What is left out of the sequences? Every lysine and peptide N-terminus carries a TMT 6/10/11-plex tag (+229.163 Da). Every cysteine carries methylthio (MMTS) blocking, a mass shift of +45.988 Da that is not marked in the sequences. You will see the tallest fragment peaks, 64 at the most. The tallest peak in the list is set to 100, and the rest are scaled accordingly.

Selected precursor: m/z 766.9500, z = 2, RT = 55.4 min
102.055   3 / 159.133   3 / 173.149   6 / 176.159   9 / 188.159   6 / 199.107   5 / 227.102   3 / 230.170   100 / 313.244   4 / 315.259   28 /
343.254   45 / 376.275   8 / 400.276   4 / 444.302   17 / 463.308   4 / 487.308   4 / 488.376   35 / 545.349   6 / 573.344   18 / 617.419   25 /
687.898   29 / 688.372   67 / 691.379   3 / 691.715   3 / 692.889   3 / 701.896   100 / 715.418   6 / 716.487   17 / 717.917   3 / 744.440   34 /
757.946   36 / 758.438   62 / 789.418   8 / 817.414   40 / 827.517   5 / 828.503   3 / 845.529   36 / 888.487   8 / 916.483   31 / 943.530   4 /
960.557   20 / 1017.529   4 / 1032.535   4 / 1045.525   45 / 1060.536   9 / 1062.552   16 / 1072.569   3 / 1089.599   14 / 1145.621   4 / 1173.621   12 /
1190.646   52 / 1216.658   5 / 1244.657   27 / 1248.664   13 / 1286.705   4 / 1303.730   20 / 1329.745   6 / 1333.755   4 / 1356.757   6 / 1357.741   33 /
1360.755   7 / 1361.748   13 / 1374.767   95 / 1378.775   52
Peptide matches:
  TLEDEVQLK (prob. 70%)
Observed mass: 1531.885 Da
Ion assignments: {"imm(E)": 102.055, "tag ion": 230.170, "y1": 376.275, "b2": 444.302, "a3": 545.349, "b3": 573.344, "y3": 617.419, "b4": 688.372, "y4": 716.487, "parent-18^2+": 757.946, "parent-17^2+": 758.438, "a5": 789.418, "b5": 817.414, "y5-18": 827.517, "y5-17": 828.503, "y5": 845.529, "a6": 888.487, "b6": 916.483, "y6-17": 943.530, "y6": 960.557, "y7-17": 1072.569, "y7": 1089.599}

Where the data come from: Organism(s): Mus musculus. The sample was digested using trypsin. Instrument: Orbitrap Fusion Lumos.